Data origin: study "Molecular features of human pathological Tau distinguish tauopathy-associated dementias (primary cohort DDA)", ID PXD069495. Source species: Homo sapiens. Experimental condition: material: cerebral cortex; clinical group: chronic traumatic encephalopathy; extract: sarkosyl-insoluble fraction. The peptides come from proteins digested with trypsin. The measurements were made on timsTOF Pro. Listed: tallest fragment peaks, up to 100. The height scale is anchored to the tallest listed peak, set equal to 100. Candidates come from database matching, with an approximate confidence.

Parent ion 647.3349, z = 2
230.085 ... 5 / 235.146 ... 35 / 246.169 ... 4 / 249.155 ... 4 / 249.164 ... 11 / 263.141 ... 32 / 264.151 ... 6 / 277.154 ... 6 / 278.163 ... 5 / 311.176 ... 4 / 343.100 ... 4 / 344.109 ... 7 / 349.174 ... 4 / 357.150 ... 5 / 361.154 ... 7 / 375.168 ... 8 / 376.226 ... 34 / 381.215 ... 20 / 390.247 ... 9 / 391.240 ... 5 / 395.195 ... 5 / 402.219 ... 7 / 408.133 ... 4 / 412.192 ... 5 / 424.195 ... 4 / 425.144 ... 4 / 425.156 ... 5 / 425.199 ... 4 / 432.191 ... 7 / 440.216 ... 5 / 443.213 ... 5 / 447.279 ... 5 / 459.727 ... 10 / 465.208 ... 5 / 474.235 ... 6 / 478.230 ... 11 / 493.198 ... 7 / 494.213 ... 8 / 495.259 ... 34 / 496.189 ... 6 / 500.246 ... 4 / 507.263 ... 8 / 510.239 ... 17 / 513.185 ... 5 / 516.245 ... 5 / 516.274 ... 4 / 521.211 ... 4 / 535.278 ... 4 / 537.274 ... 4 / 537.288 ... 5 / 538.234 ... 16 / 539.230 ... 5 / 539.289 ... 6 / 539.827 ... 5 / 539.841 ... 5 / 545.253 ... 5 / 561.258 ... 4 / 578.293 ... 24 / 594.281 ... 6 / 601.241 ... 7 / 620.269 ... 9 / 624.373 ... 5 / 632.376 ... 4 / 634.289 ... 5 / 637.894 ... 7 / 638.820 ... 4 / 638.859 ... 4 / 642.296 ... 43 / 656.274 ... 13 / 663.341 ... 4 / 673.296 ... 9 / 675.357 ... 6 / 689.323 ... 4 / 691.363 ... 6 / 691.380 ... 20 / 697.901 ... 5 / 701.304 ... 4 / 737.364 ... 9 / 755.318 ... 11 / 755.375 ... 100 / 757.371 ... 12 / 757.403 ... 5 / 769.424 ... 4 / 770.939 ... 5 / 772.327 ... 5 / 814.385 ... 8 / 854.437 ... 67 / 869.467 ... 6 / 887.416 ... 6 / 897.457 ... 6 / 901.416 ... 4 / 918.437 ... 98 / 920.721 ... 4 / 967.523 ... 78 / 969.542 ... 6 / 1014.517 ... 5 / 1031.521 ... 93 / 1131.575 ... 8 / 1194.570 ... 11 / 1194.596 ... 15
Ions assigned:
ion	m/z
y3 +YAK	381.215
y4 +N	495.259
y5 +M(ox)	642.296
y6 +L	755.375
y7 +Y	918.437
y7 2+	459.727
y8 +L	1031.521
y8 2+	516.274
y9 +Y	1194.596
b2 +VY	263.141
b3 +L	376.226
b4 +Y	539.289
y4-NH3	478.230
y5-CH4SO	578.293
y6-CH4SO	691.380
y7-NH3	901.416
y8-NH3	1014.517
a2	235.146
prec-NH3 2+	638.820
int(YLM(ox))	424.195
int(M(ox)NYA)	496.189
int(LYLM(ox))	537.274
int(YLM(ox)N)	538.234
Best match: VYLYLM(ox)NYAK
Estimated probability: 0.99
Close rivals: none close
PTMs: oxidation on M6 | Formula: C62H92N12O16S | Error: +6.0 ppm | Intensity explained: 51%